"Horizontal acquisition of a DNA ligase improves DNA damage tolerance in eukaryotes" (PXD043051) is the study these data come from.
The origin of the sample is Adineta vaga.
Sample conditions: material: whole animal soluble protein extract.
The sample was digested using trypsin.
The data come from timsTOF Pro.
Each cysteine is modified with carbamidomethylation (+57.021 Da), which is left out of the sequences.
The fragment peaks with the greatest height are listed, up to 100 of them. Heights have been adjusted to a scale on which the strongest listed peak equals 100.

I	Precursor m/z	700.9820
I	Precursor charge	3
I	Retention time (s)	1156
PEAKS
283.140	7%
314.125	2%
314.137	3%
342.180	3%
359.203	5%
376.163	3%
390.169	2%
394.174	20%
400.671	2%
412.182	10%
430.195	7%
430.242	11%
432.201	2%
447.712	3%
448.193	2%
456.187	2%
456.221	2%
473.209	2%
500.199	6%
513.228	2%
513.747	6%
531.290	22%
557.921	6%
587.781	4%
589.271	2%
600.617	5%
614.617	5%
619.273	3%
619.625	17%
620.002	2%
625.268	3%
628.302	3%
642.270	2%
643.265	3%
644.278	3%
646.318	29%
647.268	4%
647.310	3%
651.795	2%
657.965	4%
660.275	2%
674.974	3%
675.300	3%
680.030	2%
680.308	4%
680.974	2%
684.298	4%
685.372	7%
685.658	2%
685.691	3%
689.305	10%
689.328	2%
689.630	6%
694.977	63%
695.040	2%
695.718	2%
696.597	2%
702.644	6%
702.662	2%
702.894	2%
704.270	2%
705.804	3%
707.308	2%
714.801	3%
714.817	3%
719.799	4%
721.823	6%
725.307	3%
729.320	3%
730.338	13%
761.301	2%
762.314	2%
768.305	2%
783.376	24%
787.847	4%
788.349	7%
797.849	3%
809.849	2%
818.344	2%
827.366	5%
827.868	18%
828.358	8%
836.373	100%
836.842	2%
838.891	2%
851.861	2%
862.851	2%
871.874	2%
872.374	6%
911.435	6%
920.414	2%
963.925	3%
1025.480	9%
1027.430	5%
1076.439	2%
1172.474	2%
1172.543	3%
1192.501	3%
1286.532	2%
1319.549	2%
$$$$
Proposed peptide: EDGKPDTGEFNQHDTAPSR
Estimated probability: 99%
Close rivals: none
Calculated monoisotopic mass: 2099.9144 Da | Mass error: +4.6 ppm | Bonds covered: 15 of 18 | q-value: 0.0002 | Observed mass: 2099.924 Da
Explained peaks:
314.137  internal PDT
342.180  y3-NH3
359.203  y3
400.671  b8++
412.182  b4-H2O
430.195  b4
430.242  y4
447.712  y8-NH3++
456.187  b9-H2O++
456.221  y8++
500.199  internal PDTGE
531.290  y5
600.617  y16+++
619.625  y17+++
628.302  y6-H2O
642.270  b6
646.318  y6
647.268  internal PDTGEF
657.965  y18+++
694.977  prec-H2O+++
719.799  b13-NH3++
721.823  y13-NH3++
725.307  b7-H2O
730.338  y13++
783.376  y7
787.847  y14++
788.349  y14++ isotope
827.366  y15-H2O++
827.868  y15-NH3++
836.373  y15++
871.874  b16++
911.435  y8
920.414  y17-NH3++
1025.480  y9
1172.543  y10